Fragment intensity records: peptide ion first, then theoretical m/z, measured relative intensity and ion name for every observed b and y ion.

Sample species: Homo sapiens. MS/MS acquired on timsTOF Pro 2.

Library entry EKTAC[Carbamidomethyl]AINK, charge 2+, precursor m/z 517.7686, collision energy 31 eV
• {261.156, 512} <y2>
• {445.277, 999} <y4>
• {605.308, 320} <y5>
• {676.345, 269} <y6>
• {777.392, 256} <y7>

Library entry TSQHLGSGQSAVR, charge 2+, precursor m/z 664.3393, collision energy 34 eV
• {454.204, 999} <b4>
• {560.315, 597} <y5>
• {567.289, 548} <b5>
• {617.337, 439} <y6>
• {624.310, 317} <b6>
• {704.369, 158} <y7>
• {761.390, 548} <y8>
• {874.474, 634} <y9>
• {1011.533, 268} <y10>

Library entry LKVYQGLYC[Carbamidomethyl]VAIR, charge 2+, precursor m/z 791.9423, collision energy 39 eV
• {341.255, 999} <b3>
• {781.403, 293} <y6>
• {894.487, 293} <y7>
• {951.508, 293} <y8>
• {1079.567, 333} <y9>
• {1242.630, 440} <y10>
• {1341.698, 133} <y11>

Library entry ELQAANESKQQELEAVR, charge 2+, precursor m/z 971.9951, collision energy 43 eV
• {345.224, 343} <y3>
• {442.230, 403} <b4>
• {513.267, 388} <b5>
• {587.351, 343} <y5>
• {716.394, 373} <y6>
• {756.352, 209} <b7>
• {844.452, 805} <y7>
• {972.511, 999} <y8>
• {1100.606, 403} <y9>
• {1187.638, 298} <y10>

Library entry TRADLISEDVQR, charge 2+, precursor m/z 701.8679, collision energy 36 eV
• {402.246, 999} <y3>
• {444.220, 348} <b4>
• {517.273, 151} <y4>
• {557.304, 379} <b5>
• {670.388, 893} <b6>
• {733.348, 484} <y6>
• {757.420, 681} <b7>
• {846.432, 500} <y7>
• {886.463, 151} <b8>
• {959.516, 318} <y8>
• {1001.490, 545} <b9>
• {1100.558, 379} <b10>
• {1145.580, 333} <y10>
• {1228.617, 833} <b11>

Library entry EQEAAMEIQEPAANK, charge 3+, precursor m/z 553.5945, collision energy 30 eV
• {458.188, 999} <b4>
• {500.259, 553} <y9^2>
• {500.283, 543} <y5>
• {629.325, 97} <y6>
• {660.266, 766} <b6>